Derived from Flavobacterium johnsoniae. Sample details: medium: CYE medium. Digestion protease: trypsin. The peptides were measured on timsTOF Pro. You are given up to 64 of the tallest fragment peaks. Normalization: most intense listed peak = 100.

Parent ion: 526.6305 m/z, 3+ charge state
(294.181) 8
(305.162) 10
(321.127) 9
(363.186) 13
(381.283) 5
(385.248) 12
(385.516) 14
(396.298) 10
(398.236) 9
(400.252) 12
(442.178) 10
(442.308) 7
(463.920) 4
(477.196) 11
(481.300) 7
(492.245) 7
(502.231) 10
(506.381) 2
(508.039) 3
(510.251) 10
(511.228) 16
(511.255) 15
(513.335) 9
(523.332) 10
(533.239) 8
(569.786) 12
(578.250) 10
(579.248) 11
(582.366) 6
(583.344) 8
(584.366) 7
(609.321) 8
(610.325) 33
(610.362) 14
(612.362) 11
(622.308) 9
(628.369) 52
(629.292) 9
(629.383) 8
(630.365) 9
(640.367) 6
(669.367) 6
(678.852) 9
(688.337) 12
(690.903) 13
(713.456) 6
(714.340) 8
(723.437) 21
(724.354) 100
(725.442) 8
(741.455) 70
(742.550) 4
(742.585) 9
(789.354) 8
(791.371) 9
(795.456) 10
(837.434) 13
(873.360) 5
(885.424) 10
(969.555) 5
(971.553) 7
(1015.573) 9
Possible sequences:
- KSLALDLLDVFDTK	99%
Modified residues: none
Elemental formula: C72H120N16O23
Calculated mass: 1576.8712 Da
Error: -1.0 ppm
Matched intensity: 46%
Bond coverage: 8 of 13
From protein: CubicO group peptidase, beta-lactamase class C family (SAMN05444388_11120, A0A1M5T7T5)
Position in protein: 369-382
Order not fixed by the main ion series: K1-A4, D12-K14
Fragment ions: 305.162 = y(5)++; 363.186 = y(3); 400.252 = b(4); 477.196 = int(DVFD); 492.245 = y(4)-H2O; 510.251 = y(4); 513.335 = b(5); 609.321 = y(5); 610.362 = b(6)-H2O; 628.369 = b(6); 713.456 = a(7); 723.437 = b(7)-H2O; 724.354 = y(6); 741.455 = b(7); 837.434 = y(7); 969.555 = b(9)